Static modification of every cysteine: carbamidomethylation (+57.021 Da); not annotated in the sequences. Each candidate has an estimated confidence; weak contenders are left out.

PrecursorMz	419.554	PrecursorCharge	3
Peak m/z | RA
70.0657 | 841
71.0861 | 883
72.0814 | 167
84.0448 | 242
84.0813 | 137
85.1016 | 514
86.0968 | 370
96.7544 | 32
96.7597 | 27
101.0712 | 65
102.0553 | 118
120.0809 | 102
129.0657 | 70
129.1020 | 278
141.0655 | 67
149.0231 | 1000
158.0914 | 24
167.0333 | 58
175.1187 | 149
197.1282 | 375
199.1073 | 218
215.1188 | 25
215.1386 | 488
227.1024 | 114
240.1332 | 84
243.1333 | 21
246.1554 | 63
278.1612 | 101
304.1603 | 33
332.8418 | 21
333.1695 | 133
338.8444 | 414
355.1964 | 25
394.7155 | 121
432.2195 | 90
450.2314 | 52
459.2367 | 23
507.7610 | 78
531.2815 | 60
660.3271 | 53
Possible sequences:
- ELPEKEVQER: confident, 99%
Modified residues: none | Formula: C53H89N15O20 | Cleavages seen: 8 of 9 | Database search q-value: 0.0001
Fragment annotation:
- P immonium, 70.0657
- V immonium, 72.0814
- E-H2O immonium, 84.0448
- K-NH3 immonium, 84.0813
- L/I immonium, 86.0968
- Q immonium, 101.0712
- a_1, 102.0553
- y_1-NH3, 158.0914
- y_1, 175.1187
- a_2, 215.1386
- b_2, 243.1333
- y_2, 304.1603
- y_8+++, 338.8444
- int(PEK), 355.1964
- y_6++, 394.7155
- y_3, 432.2195
- y_7-H2O++, 450.2314
- y_7++, 459.2367
- y_8++, 507.7610
- y_4, 531.2815
- y_5, 660.3271

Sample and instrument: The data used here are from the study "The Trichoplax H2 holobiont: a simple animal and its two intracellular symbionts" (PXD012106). Taxonomy: Trichoplax sp. H2. Recorded for this sample: material: whole animals. The digest was prepared with trypsin. Fragmentation: HCD; instrument: Q Exactive.